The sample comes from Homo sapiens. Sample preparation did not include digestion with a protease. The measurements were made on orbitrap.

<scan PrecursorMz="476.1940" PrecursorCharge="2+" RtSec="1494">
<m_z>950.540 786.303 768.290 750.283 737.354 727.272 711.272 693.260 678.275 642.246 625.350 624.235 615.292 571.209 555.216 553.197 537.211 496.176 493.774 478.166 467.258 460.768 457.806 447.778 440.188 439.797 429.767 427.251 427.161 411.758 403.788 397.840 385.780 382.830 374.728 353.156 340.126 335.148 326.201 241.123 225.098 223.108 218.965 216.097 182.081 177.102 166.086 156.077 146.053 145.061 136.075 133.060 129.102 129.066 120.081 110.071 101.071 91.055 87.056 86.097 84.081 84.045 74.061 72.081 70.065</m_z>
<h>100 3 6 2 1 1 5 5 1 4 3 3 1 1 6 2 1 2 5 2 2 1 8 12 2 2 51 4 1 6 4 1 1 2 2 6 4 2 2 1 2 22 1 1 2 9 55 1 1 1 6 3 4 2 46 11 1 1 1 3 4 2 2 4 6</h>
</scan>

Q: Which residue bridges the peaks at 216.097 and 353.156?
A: The difference is 137.059, which corresponds to histidine (H), residue mass 137.059.

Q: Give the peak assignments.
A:
y1 +F 166.086
y2 +G 223.108
b2 +SQ 216.097
b3 +H 353.156
b4 +S 440.188
b5 +D 555.216
b6 +S 642.246
b8 +SG 786.303
b3-H2O 335.148
b5-H2O 537.211
b6-H2O 624.235
b7-H2O 711.272
b8-H2O 768.290
int. HSD 340.126
imm(Q-NH3) 84.045
imm(Q) 101.071
imm(H) 110.071
imm(F) 120.081

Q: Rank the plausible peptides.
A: SQHSDSSGF
Est. probability: 0.99
Competing matches: -

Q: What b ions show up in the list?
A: b2, b3, b4, b5, b6 and b8.

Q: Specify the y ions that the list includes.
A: y1 and y2.

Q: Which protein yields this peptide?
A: Protein ITPRID2 (ITPRID2, P28290), residues 503 to 511.